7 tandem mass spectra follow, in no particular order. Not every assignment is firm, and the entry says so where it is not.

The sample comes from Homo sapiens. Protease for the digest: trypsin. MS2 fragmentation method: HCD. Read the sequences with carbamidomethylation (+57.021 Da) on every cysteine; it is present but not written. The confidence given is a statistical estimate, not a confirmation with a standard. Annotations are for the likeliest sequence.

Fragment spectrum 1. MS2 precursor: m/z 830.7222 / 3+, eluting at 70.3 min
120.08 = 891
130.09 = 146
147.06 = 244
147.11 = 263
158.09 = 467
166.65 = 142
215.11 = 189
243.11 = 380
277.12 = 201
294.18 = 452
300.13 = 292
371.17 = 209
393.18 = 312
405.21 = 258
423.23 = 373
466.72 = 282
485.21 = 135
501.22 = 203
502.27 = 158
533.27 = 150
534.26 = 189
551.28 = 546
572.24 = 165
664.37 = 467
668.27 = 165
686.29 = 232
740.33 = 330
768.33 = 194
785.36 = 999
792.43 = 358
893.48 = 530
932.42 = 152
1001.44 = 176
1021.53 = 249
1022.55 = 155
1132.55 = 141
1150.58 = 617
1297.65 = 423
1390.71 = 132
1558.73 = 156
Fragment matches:
y(1) 147.11
y(2) 294.18
y(3) 423.23
y(4) 551.28
y(5) 664.37
y(6) 792.43
y(7) 893.48
y(8) 1021.53
y(9) 1150.58
y(10) 1297.65
y(1)-NH3 130.09
y(3)-H2O 405.21
y(4)-H2O 533.27
y(4)-NH3 534.26
y(8)-H2O 2+ 502.27
int. GAN 243.11
int. FE 277.12
int. GGAN 300.13
Imm-F 120.08
Candidate sequences:
1) R(cit)AGGANSNVFSMFEQTQIQEFK: 30%
2) RAGGAN(deam)SNVFSMFEQTQIQEFK: 25%
3) RAGGANSN(deam)VFSMFEQTQIQEFK: 20%
4) RAGGANSNVFSMFEQTQIQEFK isolated at M+1: 10%
Protein's organism: Homo sapiens
Observed mass: 2489.145 Da

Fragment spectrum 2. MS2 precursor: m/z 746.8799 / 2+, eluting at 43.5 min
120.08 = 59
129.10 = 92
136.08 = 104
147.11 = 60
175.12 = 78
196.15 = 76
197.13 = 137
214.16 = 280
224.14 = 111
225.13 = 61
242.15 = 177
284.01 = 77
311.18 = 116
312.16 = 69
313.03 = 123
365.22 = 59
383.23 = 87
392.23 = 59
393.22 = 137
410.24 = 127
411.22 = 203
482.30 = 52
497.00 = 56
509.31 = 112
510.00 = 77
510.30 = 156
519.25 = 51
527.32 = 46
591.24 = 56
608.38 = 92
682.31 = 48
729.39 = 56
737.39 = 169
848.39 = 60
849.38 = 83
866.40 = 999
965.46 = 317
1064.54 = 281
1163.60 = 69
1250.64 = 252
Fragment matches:
y(1) 147.11
y(4) 519.25
y(5) 682.31
y(7) 866.40
y(8) 965.46
y(9) 1064.54
y(10) 1163.60
y(11) 1250.64
b(2) 242.15
b(5) 527.32
y(1)-H2O 129.10
y(7)-H2O 848.39
y(7)-NH3 849.38
b(2)-H2O 224.14
b(2)-NH3 225.13
b(3)-H2O 311.18
b(3)-NH3 312.16
b(4)-H2O 410.24
b(4)-NH3 411.22
b(5)-H2O 509.31
b(5)-NH3 510.30
b(6)-H2O 608.38
a(2) 214.16
precursor-H2O 2+ 737.39
int. VP 197.13
int. VVPS 383.23
int. PSYNE 591.24
Imm-Y 136.08
Candidate sequences:
1) QLSVVVPSYNEEK isolated at M+1: 90%
Molecular formula: C66H106N16O23
Protein's organism: Homo sapiens
Observed mass: 1491.745 Da (M+1 peak)

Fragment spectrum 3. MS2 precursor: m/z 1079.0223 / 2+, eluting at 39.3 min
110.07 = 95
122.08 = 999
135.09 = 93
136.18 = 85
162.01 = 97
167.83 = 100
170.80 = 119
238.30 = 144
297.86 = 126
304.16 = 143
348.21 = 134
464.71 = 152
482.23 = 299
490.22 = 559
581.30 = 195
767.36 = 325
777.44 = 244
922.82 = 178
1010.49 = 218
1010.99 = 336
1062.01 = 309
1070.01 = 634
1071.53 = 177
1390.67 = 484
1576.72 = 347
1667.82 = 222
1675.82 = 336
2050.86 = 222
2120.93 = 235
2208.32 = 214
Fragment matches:
y(2) 304.16
y(4) 490.22
y(12) 1390.67
y(14) 1576.72
y(15) 1675.82
y(19) 2+ 1010.49
b(5) 482.23
b(6) 581.30
b(8) 767.36
b(16) 1667.82
precursor-H2O 2+ 1070.01
Imm-H 110.07
y(19) 2+ isotope 1010.99
Candidate sequences:
1) HSSGIVADLSEQSLKDGEER: 90%
Molecular formula: C88H145N27O36
Protein's organism: Homo sapiens
Observed mass: 2156.030 Da

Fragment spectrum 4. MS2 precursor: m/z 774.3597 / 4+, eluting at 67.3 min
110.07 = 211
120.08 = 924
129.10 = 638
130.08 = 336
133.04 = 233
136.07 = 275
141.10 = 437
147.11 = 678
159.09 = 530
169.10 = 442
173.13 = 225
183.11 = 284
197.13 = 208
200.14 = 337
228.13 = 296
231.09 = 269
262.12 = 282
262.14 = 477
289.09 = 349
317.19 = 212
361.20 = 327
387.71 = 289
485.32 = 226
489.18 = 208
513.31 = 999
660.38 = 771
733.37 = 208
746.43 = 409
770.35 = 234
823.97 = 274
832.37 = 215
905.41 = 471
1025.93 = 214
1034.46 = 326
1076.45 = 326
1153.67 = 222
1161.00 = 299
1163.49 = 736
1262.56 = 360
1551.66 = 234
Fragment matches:
y(1) 147.11
y(2) 262.14
y(3) 361.20
y(6) 733.37
y(8) 905.41
y(9) 1034.46
y(10) 1163.49
y(11) 1262.56
y(14) 2+ 832.37
y(17) 2+ 1025.93
y(18) 2+ 1076.45
y(1)-H2O 129.10
y(1)-NH3 130.08
int. TEEE 489.18
Imm-F 120.08
Imm-C(cam) 133.04
Candidate sequences:
1) (ac)-KFPVFNPATEEELCQVEEGDKEDVDK: 90%
Molecular formula: C134H204N32O50S
Protein's organism: Homo sapiens
Observed mass: 3093.410 Da

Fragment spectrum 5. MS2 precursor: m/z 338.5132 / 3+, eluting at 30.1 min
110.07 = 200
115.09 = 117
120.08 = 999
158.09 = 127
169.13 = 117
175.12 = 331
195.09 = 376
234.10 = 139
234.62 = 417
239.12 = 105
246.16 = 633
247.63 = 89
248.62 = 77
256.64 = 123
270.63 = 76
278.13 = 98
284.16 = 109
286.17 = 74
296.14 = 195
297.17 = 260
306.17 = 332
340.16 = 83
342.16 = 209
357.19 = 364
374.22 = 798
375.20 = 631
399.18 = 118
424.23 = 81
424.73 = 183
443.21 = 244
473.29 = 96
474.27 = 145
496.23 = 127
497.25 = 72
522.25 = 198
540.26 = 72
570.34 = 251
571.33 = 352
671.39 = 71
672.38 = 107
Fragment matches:
y(1) 175.12
y(2) 246.16
y(3) 375.20
y(4) 474.27
y(5) 571.33
y(5) 2+ 286.17
y(6) 672.38
b(3) 342.16
b(4) 443.21
b(5) 540.26
b(5) 2+ 270.63
y(1)-NH3 158.09
y(3)-H2O 357.19
y(8)-H2O 2+ 424.73
b(5)-H2O 522.25
int. GH 195.09
int. HT 239.12
int. GHT-H2O 278.13
int. GHT 296.14
Imm-H 110.07
Imm-F 120.08
Candidate sequences:
1) FGHTPVQ(deam)AR: 99%
Molecular formula: C45H68N14O13
Protein's organism: Homo sapiens
Observed mass: 1012.518 Da

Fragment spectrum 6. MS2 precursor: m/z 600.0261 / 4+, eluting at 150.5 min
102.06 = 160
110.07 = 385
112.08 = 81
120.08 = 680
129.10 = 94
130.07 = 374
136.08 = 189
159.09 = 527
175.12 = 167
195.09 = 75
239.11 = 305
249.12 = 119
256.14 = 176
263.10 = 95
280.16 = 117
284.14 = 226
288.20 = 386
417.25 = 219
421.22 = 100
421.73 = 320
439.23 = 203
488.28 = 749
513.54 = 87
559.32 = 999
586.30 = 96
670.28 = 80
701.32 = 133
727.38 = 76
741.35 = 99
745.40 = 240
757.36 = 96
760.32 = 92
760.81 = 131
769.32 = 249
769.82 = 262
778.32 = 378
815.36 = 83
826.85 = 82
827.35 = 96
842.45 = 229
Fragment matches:
y(1) 175.12
y(2) 288.20
y(3) 417.25
y(4) 488.28
y(5) 559.32
y(5) 2+ 280.16
y(6) 745.40
y(7) 842.45
y(7) 2+ 421.73
b(2) 239.11
b(4) 439.23
b(5) 586.30
b(6) 701.32
b(7) 815.36
b(12) 2+ 670.28
b(14) 2+ 778.32
b(15) 2+ 826.85
b(4)-H2O 421.22
b(14)-H2O 2+ 769.32
b(14)-NH3 2+ 769.82
int. GH 195.09
int. PW-CO 256.14
int. FD 263.10
int. PW 284.14
Imm-E 102.06
Imm-H 110.07
Imm-F 120.08
Imm-W 159.09
b(15) 2+ isotope 827.35
Candidate sequences:
1) HTTVFDNTN(deam)GHNSEPWAAELR: 85%
2) HTTVFDNTNGHN(deam)SEPWAAELR: 15%
Same sequence; the site is what is uncertain.
Molecular formula: C103H149N31O36
Protein's organism: Homo sapiens
Observed mass: 2396.075 Da

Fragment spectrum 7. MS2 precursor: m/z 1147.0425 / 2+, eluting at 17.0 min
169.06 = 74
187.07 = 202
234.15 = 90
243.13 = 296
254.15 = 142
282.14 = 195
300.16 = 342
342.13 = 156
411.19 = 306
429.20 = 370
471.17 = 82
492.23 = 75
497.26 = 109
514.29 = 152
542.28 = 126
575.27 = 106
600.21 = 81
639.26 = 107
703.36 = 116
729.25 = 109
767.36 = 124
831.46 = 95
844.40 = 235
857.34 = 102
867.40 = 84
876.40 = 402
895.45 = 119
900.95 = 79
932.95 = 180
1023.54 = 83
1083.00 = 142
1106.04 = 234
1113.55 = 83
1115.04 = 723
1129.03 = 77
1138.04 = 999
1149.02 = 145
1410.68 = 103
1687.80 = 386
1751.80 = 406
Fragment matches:
y(2) 234.15
y(4) 492.23
y(5) 639.26
y(6) 767.36
y(7) 895.45
y(8) 1023.54
y(11) 1410.68
y(14) 1751.80
y(14) 2+ 876.40
y(15) 2+ 932.95
b(2) 187.07
b(3) 300.16
b(4) 429.20
b(5) 542.28
y(5)-CH4SO 575.27
y(6)-CH4SO 703.36
y(7)-CH4SO 831.46
y(14)-CH4SO 1687.80
y(14)-CH4SO 2+ 844.40
y(14)-H2O 2+ 867.40
y(15)-CH4SO 2+ 900.95
b(2)-H2O 169.06
b(3)-H2O 282.14
b(4)-H2O 411.19
a(5) 514.29
precursor-CH4SO 2+ 1115.04
precursor-H2O 2+ 1138.04
int. LE 243.13
int. PED 342.13
int. PEDE 471.17
int. PEDEE 600.21
int. PEDEEE 729.25
Candidate sequences:
1) EGLELPEDEEEKKKM(ox)EESK: 99%
Molecular formula: C95H157N23O40S
Observed mass: 2292.070 Da